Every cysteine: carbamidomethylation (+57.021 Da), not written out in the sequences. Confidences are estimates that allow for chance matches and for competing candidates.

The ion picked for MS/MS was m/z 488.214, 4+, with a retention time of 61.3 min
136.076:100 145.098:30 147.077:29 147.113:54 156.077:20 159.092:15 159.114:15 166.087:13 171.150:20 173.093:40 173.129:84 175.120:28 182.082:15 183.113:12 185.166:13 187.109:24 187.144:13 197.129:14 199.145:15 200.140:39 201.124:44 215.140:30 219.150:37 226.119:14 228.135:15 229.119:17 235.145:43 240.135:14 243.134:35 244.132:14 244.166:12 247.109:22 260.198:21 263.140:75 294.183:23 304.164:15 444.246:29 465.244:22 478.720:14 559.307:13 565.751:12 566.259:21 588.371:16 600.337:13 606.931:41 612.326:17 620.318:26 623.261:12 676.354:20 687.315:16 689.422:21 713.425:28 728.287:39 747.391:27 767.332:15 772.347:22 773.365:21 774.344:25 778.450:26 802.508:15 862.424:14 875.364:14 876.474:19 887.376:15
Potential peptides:
- MGDLCKDDKDCFGNFK (99%)
Modified residues: only the fixed ones
Chemical formula: C81H124N22O28S3
Monoisotopic mass: 1948.8118 Da
Intensity explained: 16%
Taxon: Nematostella vectensis
Residues whose order the peaks leave open: G2-L4, D8-K9, G13-N14
Peak identities: 147.113: y1+ | 294.183: y2+ | 465.244: y4+ | 612.326: y5+ | 772.347: y6+ | 887.376: y7+ | 565.751: y9++ | 623.261: y10++ | 687.315: y11++ | 767.332: y12++ | 606.931: y15+++

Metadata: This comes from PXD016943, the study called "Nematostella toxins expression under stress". Sample from Nematostella vectensis. Sample conditions: material: whole polyps (3 females pooled); strain: North Carolina population; treatment: control (20 °C, normal conditions). The sample was digested using trypsin. Run on Q Exactive, fragmented with HCD.